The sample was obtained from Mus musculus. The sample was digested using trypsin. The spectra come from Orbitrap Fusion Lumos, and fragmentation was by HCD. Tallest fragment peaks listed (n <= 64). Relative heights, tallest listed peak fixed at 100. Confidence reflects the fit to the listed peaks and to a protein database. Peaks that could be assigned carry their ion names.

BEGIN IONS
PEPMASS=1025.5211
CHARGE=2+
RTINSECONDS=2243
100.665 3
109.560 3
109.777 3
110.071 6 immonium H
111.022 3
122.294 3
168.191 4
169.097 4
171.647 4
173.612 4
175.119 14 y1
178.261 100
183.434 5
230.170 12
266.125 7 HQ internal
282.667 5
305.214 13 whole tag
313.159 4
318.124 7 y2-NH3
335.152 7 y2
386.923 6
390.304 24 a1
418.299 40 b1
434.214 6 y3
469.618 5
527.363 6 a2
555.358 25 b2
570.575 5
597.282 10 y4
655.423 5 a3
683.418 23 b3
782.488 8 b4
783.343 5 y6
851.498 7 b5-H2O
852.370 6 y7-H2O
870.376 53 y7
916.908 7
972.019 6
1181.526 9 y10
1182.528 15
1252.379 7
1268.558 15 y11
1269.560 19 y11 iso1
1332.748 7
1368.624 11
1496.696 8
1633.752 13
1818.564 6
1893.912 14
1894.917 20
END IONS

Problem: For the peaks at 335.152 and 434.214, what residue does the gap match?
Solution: It works out to 99.062, which fits valine (V) (residue mass 99.068).

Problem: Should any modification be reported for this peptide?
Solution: Yes, the peptide has a TMTpro tag on the N-terminus and carbamidomethylation on C14.

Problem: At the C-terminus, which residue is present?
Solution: R (arginine).

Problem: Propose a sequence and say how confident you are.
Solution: (tmtpro)-LHQVSPVDSGEYVC(cam)R
P(correct): 0.99

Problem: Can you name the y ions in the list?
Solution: y1, y2, y3, y4, y6, y7, y10 and y11.

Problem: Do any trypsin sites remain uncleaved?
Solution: There are none.